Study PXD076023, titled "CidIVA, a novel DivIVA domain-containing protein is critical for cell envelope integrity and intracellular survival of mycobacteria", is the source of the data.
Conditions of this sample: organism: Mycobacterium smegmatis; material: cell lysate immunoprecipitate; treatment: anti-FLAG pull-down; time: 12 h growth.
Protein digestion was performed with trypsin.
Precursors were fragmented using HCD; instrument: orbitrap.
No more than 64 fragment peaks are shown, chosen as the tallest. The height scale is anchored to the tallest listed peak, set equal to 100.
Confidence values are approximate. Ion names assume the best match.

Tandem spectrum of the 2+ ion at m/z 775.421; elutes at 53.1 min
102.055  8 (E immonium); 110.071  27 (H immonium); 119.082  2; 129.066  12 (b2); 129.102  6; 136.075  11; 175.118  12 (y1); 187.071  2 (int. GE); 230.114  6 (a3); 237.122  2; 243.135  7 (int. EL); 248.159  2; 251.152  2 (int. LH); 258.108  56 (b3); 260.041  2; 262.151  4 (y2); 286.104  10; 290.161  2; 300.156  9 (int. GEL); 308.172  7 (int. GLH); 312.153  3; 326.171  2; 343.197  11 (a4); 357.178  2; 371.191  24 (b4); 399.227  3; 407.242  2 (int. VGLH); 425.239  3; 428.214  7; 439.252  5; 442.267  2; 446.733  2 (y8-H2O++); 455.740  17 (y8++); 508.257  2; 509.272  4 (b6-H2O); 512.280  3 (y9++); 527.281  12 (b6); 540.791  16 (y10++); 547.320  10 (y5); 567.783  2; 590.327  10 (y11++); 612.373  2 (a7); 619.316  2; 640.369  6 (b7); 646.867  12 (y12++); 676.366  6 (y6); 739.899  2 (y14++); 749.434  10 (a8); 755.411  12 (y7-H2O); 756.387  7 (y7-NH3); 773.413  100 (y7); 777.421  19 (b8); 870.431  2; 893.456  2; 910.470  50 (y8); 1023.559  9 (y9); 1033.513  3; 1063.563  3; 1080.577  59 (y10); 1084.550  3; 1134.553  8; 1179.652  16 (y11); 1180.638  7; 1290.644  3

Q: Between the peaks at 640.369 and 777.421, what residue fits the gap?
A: Measured gap 137.052 versus residue mass 137.059: a match to histidine (H).

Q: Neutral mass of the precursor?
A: 1548.827 Da, obtained as 2 × (m/z − 1.00728).

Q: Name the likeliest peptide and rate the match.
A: AGELVGLHPEATISR [0.99]

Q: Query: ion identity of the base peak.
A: The m/z 773.413 peak is y7, meaning the last 7 residues (PEATISR), charge 1+.

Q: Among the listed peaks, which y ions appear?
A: y1, y2, y5, y6, y7, y8, y9, y10, y11, y12 and y14.

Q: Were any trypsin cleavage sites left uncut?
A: None present.